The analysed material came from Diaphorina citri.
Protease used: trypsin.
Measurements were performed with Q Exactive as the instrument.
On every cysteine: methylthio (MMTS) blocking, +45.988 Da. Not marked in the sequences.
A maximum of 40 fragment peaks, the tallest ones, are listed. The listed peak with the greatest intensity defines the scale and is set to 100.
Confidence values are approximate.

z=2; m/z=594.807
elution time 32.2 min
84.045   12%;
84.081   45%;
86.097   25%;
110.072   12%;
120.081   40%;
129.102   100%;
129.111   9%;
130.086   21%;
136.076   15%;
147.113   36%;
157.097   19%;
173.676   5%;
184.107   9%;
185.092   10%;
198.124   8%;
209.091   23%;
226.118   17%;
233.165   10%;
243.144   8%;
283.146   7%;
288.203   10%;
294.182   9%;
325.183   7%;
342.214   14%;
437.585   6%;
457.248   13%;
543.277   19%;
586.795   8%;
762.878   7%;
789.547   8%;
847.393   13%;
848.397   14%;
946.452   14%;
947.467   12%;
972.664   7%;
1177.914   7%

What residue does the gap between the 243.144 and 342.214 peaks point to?
The residue matching the gap of 99.070 is valine (V), residue mass 99.068.

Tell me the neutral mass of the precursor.
1187.599 Da; that is (m/z − 1.00728) times 2.

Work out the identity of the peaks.
147.113 [y1 +K]; 294.182 [y2 +F]; 457.248 [y3 +Y]; 847.393 [y6 +NFE]; 946.452 [y7 +V]; 243.144 [b2 +NK]; 342.214 [b3 +V]; 129.102 [y1-H2O]; 130.086 [y1-NH3]; 226.118 [b2-NH3]; 325.183 [b3-NH3]; 84.045 [imm E-H2O]; 84.081 [imm K-NH3]; 120.081 [imm F]; 136.076 [imm Y]; 848.397 [y6 iso1]

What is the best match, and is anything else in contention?
NKVNFEYFK (confidence 0.99)

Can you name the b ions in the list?
b2 and b3.